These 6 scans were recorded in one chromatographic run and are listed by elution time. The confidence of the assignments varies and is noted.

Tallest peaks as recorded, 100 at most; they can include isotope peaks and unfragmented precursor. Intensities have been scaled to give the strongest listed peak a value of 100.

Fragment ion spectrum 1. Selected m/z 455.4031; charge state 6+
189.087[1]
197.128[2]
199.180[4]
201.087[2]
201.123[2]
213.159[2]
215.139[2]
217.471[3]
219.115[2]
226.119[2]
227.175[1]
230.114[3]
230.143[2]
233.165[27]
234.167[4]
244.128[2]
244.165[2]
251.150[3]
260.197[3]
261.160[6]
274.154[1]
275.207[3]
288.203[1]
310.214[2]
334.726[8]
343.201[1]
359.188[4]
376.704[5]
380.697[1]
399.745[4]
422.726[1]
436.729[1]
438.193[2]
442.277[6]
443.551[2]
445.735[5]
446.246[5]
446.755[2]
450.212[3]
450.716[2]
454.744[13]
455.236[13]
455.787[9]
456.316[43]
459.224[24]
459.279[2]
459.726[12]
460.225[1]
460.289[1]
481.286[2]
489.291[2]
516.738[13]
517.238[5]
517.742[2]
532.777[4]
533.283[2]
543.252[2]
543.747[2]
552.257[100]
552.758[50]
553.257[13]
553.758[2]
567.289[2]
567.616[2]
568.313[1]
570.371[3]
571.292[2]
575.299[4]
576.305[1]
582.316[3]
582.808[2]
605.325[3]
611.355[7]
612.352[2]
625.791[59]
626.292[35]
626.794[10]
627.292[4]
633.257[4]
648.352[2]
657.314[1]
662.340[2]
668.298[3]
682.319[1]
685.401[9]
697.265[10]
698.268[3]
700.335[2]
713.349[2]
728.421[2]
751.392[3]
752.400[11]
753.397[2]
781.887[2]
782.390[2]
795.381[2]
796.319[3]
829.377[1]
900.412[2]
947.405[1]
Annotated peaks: 189.09 is b2, 275.21 is y2, 459.22 is b4, 460.23 is b4 13C, 567.29 is y14^3, 570.37 is y5-NH3, 713.35 is y12^2, 752.40 is b7-CH4SO, 753.40 is b7-CH4SO 13C, 781.89 is y13^2, 782.39 is y13^2 13C
Match: TSNRPLM[Oxidation]VIHHLDEC[Carbamidomethyl]PHSQALKK
Confidence: 0.90
Chemical formula: C116H191N37O35S2
Error: +0.2 ppm
Share of listed intensity explained: 8%

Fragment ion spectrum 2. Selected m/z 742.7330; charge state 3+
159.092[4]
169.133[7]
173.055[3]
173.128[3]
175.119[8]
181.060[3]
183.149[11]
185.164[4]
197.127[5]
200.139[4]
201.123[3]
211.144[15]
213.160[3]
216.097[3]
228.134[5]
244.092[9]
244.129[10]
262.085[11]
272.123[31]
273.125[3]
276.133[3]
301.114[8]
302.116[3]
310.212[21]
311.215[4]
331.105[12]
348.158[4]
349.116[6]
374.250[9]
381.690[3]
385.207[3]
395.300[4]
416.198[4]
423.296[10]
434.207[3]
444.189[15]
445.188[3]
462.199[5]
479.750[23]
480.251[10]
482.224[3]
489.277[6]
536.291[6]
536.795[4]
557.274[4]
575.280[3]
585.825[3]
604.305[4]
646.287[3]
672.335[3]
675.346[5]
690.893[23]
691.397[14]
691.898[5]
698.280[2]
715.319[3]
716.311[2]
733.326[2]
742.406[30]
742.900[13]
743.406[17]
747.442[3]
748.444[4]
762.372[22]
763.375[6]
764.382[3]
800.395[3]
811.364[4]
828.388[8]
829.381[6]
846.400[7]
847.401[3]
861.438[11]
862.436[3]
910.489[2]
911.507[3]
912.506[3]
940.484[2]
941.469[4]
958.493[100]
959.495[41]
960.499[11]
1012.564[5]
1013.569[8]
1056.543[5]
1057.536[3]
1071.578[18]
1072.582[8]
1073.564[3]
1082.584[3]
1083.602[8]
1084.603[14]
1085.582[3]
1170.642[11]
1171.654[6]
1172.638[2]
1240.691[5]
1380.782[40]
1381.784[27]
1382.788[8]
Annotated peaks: 169.13 is int. PV-CO, 173.06 is b2, 173.13 is int. SI-CO, 175.12 is y1, 183.15 is int. IP-CO, 185.16 is int. VI-CO, 197.13 is int. PV, 200.14 is int. KA, 201.12 is int. SI, 211.14 is int. IP, 213.16 is int. VI, 228.13 is int. IN, 244.13 is a3, 262.09 is int. NM[Oxidation], 272.12 is b3, 273.13 is b3 13C, 310.21 is int. PIV, 311.22 is int. PIV 13C, 331.11 is int. NM[Oxidation]S-H2O, 348.16 is int. M[Oxidation]SI, 349.12 is int. NM[Oxidation]S, 374.25 is y3, 381.69 is y7^2, 385.21 is b4, 423.30 is int. IPIV, 462.20 is int. INM[Oxidation]S, 479.75 is y9^2, 480.25 is y9^2 13C, 482.22 is b5-NH3, 489.28 is y4, 536.29 is y10^2, 536.80 is y10^2 13C, 585.83 is y11^2, 604.31 is y5, 646.29 is b6, 675.35 is y6, 690.89 is y13^2, 691.40 is y13^2 13C, 691.90 is y13^2 13C2, 747.44 is y14^2, 762.37 is y7, 763.38 is y7 13C, 764.38 is y7 13C2, 828.39 is b8-H2O, 829.38 is b8-NH3, 846.40 is b8, 847.40 is b8 13C, 861.44 is y8, 862.44 is y8 13C, 940.48 is y9-H2O, 941.47 is y9-NH3, 958.49 is y9, 959.50 is y9 13C, 960.50 is y9 13C2, 1056.54 is b10, 1071.58 is y10, 1072.58 is y10 13C, 1170.64 is y11, 1171.65 is y11 13C, 1380.78 is y13, 1381.78 is y13 13C, 1382.79 is y13 13C2
Match: DGVINM[Oxidation]SIPIVLPVSADDKAR
Confidence: 0.99
Chemical formula: C96H164N26O32S
Error: +2.1 ppm
Share of listed intensity explained: 76%

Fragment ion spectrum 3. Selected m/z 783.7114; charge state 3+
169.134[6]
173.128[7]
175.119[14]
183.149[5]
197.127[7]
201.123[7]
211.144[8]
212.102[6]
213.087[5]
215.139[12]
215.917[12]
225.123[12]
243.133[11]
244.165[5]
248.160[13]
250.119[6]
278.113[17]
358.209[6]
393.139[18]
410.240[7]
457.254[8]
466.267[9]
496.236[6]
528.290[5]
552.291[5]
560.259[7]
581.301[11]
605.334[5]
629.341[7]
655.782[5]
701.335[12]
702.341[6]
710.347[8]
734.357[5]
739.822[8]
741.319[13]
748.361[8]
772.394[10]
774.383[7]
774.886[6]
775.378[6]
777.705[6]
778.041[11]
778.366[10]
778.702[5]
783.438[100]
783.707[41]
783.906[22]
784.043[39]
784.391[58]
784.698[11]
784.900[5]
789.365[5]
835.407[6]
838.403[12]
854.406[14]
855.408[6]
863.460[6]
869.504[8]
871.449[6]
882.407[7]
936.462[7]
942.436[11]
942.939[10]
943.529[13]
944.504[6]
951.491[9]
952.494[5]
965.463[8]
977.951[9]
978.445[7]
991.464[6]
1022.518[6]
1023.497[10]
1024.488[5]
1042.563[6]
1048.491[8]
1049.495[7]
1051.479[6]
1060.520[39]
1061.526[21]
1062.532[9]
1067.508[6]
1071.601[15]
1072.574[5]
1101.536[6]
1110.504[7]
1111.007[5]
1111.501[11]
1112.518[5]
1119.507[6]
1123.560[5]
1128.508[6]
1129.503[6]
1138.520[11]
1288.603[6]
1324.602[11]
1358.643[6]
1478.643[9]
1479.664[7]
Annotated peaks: 225.12 is y4-NH3^2, 248.16 is y2, 466.27 is y4, 496.24 is y8^2, 560.26 is y10^2, 581.30 is y5, 739.82 is y13^2, 741.32 is y6, 748.36 is b13^2, 772.39 is b6, 777.71 is precursor-H2O^3, 778.04 is precursor-NH3^3, 783.71 is precursor^3, 784.04 is precursor^3 13C, 789.37 is y14^2, 854.41 is y7, 855.41 is y7 13C, 871.45 is b7, 882.41 is y15^2, 942.44 is b16^2, 942.94 is b16^2 13C, 977.95 is b17^2, 978.45 is b17^2 13C, 991.46 is y8, 1048.49 is y9, 1049.50 is y9 13C, 1051.48 is b18^2, 1067.51 is y18^2, 1101.54 is b9, 1119.51 is y10, 1358.64 is b12, 1478.64 is y13
Match: KSLEQWVTEEAGHLC[Carbamidomethyl]DAFTK
Confidence: 0.99
Chemical formula: C103H157N27O34S
Error: +0.7 ppm
Share of listed intensity explained: 31%

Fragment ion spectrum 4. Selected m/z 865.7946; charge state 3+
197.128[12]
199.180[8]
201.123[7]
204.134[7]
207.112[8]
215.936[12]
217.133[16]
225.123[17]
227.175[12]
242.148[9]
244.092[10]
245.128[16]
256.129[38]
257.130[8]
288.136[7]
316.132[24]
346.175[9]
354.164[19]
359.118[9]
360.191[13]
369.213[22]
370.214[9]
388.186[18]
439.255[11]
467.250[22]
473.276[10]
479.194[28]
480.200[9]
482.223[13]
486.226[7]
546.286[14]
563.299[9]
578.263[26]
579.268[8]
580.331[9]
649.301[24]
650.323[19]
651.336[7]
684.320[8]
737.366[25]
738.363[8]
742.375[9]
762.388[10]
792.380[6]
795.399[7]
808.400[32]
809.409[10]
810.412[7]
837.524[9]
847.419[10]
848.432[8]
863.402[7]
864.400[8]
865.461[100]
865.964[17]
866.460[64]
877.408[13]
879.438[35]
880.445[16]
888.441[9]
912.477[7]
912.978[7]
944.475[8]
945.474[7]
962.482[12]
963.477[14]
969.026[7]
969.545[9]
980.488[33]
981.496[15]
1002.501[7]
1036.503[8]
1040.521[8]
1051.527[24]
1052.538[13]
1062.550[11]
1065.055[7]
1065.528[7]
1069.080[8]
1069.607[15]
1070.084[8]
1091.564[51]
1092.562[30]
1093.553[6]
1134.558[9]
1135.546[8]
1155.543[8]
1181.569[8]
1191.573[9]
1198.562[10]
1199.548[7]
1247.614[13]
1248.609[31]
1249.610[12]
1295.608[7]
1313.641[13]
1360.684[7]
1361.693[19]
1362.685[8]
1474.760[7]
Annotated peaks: 197.13 is a2, 207.11 is b2-H2O, 225.12 is b2, 354.16 is b3, 439.26 is a4, 467.25 is b4, 546.29 is y9^2, 563.30 is b5-NH3, 580.33 is b5, 651.34 is y11-H2O^2, 879.44 is y7-H2O, 880.45 is y7-H2O 13C, 944.48 is y17^2, 1065.06 is y19^2, 1091.56 is y9, 1092.56 is y9 13C
Match: [Gln->pyro-Glu]-QLEILQLAQAQGLDPPSHHFELK
Confidence: 0.90
Chemical formula: C118H183N31O35
Error: +4.9 ppm
Share of listed intensity explained: 19%

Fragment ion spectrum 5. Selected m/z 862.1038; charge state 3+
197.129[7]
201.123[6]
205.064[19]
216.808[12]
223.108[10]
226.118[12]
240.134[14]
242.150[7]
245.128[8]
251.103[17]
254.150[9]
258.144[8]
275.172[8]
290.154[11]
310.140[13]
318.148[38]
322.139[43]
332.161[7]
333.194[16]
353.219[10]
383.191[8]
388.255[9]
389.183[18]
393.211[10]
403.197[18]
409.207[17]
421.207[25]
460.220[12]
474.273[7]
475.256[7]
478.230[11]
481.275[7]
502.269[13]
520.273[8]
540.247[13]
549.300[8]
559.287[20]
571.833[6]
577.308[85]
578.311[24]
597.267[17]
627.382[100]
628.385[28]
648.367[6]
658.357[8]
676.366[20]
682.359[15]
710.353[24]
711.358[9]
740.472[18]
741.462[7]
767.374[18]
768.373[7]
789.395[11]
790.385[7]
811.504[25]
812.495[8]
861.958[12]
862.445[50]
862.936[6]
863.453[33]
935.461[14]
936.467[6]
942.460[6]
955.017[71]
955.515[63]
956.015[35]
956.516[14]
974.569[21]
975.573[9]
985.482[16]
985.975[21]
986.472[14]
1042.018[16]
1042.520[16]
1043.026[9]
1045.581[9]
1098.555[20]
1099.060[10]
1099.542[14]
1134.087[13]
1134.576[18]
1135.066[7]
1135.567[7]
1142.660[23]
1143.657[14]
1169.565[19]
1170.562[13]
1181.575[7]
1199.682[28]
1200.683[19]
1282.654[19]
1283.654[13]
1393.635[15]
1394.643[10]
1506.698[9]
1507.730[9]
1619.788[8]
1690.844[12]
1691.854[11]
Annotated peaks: 205.06 is b2, 240.13 is int. ISG-H2O, 242.15 is int. GLA, 254.15 is b3-CH4SO, 258.14 is int. ISG, 290.15 is a3, 310.14 is int. PDP, 318.15 is b3, 333.19 is y2, 389.18 is b4, 409.21 is int. VPDP, 474.27 is a5, 502.27 is b5, 577.31 is y4, 578.31 is y4 13C, 789.40 is y6, 985.48 is y16^2, 985.98 is y16^2 13C, 986.47 is y16^2 13C2, 1042.02 is y17^2, 1042.52 is y17^2 13C, 1043.03 is y17^2 13C2, 1098.56 is y18^2, 1099.06 is y18^2 13C, 1134.09 is y19^2
Match: M[Oxidation]GLALISGYNLFRDEVPDPFWK
Confidence: 0.90
Chemical formula: C121H178N28O33S
Error: +2.5 ppm
Share of listed intensity explained: 26%
Probable second peptide in the scan: SYAVVGVPPDVMGIGPAYAIPAALQK, 3+, precursor 862.13. Ions: 251.10 is b2, 275.17 is y2, 322.14 is b3, 388.26 is y3, 421.21 is b4, 520.27 is b5, 627.38 is y6, 676.37 is b7, 811.50 is y8, 974.57 is y9, 1142.66 is y11, 1199.68 is y12

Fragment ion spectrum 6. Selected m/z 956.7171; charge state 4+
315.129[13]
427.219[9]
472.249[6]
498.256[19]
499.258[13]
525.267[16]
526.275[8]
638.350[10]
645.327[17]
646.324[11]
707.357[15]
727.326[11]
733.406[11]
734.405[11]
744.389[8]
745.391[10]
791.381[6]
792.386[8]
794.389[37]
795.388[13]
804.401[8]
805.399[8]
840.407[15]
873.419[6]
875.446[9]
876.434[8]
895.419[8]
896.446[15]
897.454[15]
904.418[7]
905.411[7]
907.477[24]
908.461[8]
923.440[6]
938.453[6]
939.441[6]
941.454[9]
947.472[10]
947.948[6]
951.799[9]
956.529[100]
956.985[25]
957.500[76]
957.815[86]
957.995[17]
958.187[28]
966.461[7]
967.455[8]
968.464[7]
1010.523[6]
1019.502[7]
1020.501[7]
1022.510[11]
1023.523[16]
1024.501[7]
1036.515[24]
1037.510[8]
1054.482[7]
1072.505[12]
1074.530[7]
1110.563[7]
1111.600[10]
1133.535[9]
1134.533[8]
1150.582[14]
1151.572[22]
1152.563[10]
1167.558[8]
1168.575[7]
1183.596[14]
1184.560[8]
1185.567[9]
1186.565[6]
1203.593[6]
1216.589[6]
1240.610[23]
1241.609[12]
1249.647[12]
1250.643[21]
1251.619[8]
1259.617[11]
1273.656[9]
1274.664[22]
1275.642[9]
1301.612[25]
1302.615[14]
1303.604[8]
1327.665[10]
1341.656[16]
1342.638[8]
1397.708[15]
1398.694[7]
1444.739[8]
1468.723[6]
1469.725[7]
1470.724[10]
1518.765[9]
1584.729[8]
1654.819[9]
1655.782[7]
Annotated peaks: 745.39 is y7, 791.38 is b7, 905.41 is y8, 1022.51 is y19-H2O^2, 1133.54 is y10, 1134.53 is y10 13C, 1301.61 is y12, 1302.62 is y12 13C, 1327.67 is b13, 1468.72 is y29^2
Match: DITTVNFPPALASGGGYTMSSQLTLPAVEC[Carbamidomethyl]PEGESVK
Confidence: 0.60

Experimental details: The analysed material came from Mus musculus. The study asks whether glycolipid- and galectin-driven (GL-Lect) endocytosis operates in mouse intestinal enterocytes. Galectins in jejunum enterocyte lysates were enriched with lactose beads and identified by MS. His-tagged galectin-3 bound to jejunum (versus PBS alone) was pulled down with Ni-NTA to identify its binding partners. The proteins were cleaved with trypsin. The spectra were recorded with HCD fragmentation.